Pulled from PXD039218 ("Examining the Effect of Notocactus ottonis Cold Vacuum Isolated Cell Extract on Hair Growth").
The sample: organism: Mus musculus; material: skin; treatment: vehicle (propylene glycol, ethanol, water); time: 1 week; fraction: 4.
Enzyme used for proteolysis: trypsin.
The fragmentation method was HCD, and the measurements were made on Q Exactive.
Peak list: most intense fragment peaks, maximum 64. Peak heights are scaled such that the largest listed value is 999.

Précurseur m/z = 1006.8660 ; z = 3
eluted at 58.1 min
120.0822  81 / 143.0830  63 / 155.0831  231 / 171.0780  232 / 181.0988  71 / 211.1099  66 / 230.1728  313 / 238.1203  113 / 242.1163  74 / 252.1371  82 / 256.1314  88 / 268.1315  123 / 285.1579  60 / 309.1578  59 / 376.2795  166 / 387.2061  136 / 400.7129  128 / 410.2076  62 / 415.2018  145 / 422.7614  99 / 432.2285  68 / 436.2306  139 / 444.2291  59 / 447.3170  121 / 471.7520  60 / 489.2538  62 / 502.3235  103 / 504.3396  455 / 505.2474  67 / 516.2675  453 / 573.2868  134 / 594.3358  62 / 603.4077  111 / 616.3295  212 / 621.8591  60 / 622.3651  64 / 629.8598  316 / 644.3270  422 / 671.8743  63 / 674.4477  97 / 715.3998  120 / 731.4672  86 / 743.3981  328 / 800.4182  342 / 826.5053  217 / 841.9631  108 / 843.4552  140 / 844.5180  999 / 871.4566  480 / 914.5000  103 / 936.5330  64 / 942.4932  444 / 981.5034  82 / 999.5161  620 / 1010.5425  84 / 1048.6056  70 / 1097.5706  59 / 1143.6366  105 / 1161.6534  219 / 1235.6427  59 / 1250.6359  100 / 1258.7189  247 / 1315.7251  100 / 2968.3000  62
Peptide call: [TMT6plex]-GNDGAVGAAGPPGPTGPTGPP[Oxidation]GFP[Oxidation]GAVGAK[TMT6plex]
Confidence: 0.90
Competing matches: none close
PTMs: a TMT 6/10/11-plex tag on the N-terminus, oxidation on P21, oxidation on P24 and a TMT 6/10/11-plex tag on K30
Chemical formula: C127[13C]8H210N34[15N]2O42
Share of listed intensity explained: 83%
Bond coverage: 20 of 29
Observed mass: 3017.576 Da
Residues whose order the peaks leave open: G1-D3, P11-G13, P14-T18, G22-F23
Labelled peaks:
120.0822  81 = F immonium / 143.0830  63 = AA internal / 155.0831  231 = GP internal / 171.0780  232 = P[Oxidation]G internal / 181.0988  71 = ? / 211.1099  66 = PP[Oxidation] internal / 230.1728  313 = intact tag / 238.1203  113 = GPT-H2O internal / 242.1163  74 = P[Oxidation]GA internal / 252.1371  82 = GPP internal / 256.1314  88 = GPT internal / 268.1315  123 = GPP[Oxidation] internal / 285.1579  60 = GAVG internal / 309.1578  59 = GPPG internal / 376.2795  166 = y1 / 387.2061  136 = ? / 400.7129  128 = ? / 410.2076  62 = PGPTG internal / 415.2018  145 = PP[Oxidation]GF internal / 422.7614  99 = y7++ / 432.2285  68 = ? / 436.2306  139 = ? / 444.2291  59 = ? / 447.3170  121 = y2 / 471.7520  60 = ? / 489.2538  62 = ? / 502.3235  103 = ? / 504.3396  455 = y3 / 505.2474  67 = ? / 516.2675  453 = b3 / 573.2868  134 = b4 / 594.3358  62 = ? / 603.4077  111 = y4 / 616.3295  212 = a5 / 621.8591  60 = ? / 622.3651  64 = ? / 629.8598  316 = y11++ / 644.3270  422 = b5 / 671.8743  63 = ? / 674.4477  97 = y5 / 715.3998  120 = a6 / 731.4672  86 = y6 / 743.3981  328 = b6 / 800.4182  342 = b7 / 826.5053  217 = ? / 841.9631  108 = ? / 843.4552  140 = a8 / 844.5180  999 = y7 / 871.4566  480 = b8 / 914.5000  103 = a9 / 936.5330  64 = ? / 942.4932  444 = b9 / 981.5034  82 = b10-H2O / 999.5161  620 = b10 / 1010.5425  84 = y20++ / 1048.6056  70 = y9 / 1097.5706  59 = ? / 1143.6366  105 = ? / 1161.6534  219 = y10 / 1235.6427  59 = ? / 1250.6359  100 = b13 / 1258.7189  247 = y11 / 1315.7251  100 = y12 / 2968.3000  62 = ?